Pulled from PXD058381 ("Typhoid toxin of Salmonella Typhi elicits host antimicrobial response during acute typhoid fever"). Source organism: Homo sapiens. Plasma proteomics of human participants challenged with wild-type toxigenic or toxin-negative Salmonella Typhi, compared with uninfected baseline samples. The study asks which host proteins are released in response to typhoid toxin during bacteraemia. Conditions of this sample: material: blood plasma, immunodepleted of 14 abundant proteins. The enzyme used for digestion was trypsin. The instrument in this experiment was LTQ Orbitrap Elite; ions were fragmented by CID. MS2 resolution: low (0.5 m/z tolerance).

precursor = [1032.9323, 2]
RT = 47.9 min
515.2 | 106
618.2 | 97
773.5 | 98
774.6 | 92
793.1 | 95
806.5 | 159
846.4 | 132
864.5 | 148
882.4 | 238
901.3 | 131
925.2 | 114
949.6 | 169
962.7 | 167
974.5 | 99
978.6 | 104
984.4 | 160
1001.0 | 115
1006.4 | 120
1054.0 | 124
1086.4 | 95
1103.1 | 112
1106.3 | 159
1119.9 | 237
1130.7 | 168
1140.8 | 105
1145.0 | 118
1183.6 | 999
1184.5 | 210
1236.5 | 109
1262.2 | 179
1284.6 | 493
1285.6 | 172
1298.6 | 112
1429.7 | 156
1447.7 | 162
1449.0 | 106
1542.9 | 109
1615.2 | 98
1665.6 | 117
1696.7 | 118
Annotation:
y5 773.5
y6 +Q 901.3
y8 +NA 1086.4
y9 +P 1183.6
y10 +T 1284.6
y11 +Y 1447.7
y13 +SM 1665.6
b7 618.2
b9 +YT 882.4
y11-H2O 1429.7
b9-H2O 864.5
y9 isotope 1184.5
y10 isotope 1285.6
Best candidate: GGDVASMYTPNAQYC(cam)QM(ox)R (prob. 90%)
Mods: carbamidomethylation on C15 and oxidation on M17; Monoisotopic mass: 2063.8499 Da; Error: +0.1 ppm; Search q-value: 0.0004; Protein match: Plasma kallikrein (KLKB1, P03952); Taxon: Homo sapiens